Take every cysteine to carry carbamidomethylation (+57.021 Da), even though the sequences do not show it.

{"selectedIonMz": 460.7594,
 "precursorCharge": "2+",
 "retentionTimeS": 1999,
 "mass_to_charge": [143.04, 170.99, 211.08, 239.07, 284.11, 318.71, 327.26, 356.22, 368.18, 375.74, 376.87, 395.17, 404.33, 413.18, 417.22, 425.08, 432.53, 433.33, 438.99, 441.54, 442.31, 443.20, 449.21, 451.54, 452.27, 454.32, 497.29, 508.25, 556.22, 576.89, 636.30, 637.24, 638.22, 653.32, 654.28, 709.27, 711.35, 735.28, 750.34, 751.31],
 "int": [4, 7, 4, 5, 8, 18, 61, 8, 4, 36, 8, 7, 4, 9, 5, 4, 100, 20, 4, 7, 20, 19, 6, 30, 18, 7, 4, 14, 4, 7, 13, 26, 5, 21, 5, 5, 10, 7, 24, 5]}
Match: GLLEIM[Oxidation]TK (very high, 99%)
Modified residues: oxidation on M6; Chemical formula: C40H73N9O13S; Theoretical neutral mass: 919.5049 Da; Precursor error: -0.7 ppm; Explained intensity: 47%; Bonds covered: 4 of 7; Observed mass: 919.504 Da; Order taken from the database: I5-K8
Ion assignments: 143.04 a2+; 170.99 b2+; 284.11 b3+; 375.74 y6++; 413.18 b4+; 432.53 y7++; 451.54 prec-H2O++; 508.25 y4+; 637.24 y5+; 638.22 y5+ isotope; 750.34 y6+; 751.31 y6+ isotope

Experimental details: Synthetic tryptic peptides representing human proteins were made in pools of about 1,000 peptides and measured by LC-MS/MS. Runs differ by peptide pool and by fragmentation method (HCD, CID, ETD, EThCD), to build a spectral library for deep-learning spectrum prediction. Recorded with CID fragmentation (instrument: Orbitrap Fusion ETD). Fragments were measured at unit resolution, so match them within 0.5 m/z. The peptides are synthetic standards.